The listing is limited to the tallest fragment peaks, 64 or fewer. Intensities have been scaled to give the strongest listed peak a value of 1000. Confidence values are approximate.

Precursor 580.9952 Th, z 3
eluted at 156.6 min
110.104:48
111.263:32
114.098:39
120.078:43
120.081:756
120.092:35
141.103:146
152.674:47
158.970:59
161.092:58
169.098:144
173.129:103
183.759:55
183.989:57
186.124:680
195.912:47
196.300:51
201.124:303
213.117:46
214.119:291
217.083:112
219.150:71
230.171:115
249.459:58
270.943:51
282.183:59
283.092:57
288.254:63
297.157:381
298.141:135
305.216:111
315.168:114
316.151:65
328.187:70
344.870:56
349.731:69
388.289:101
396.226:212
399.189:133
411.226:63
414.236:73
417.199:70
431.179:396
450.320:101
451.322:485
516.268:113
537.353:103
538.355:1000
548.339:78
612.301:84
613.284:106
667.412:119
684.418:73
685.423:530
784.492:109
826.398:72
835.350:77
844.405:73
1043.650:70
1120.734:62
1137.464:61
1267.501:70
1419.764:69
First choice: NVTVTDVDIVFSK(+304.21)
How sure: 99%
Not ruled out: none
PTMs: a TMTpro tag on K13; Elemental formula: C72[13C]7H130N16[15N]2O25; Monoisotopic mass: 1739.9630 Da; Backbone bonds with an ion: 8 of 12; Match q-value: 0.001; Taxon: Mus musculus; Order taken from the database: N1-V2, T5-D8
Explained peaks:
y1: 451.322
y2: 538.355
y3: 685.423
y4: 784.492
b2: 214.119
b3: 315.168
b4: 414.236
b8: 844.405
y3-H2O: 667.412
b3-H2O: 297.157
b3-NH3: 298.141
b4-H2O: 396.226
b6-H2O: 612.301
b6-NH3: 613.284
b8-H2O: 826.398
a2: 186.124
VT-CO internal: 173.129
VT internal: 201.124
TD internal: 217.083
VTD internal: 316.151
VDI internal: 328.187
TVTD internal: 417.199
TDVD internal: 431.179
immonium F: 120.081
cleaved tag: 305.216

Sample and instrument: Sample origin: Mus musculus. The sample: strain: Ts65Dn x B6C3F1 offspring; material: cerebral cortex synaptic fraction; extract: Triton-insoluble synaptic fraction. The digestion used trypsin. Measured on Orbitrap Fusion.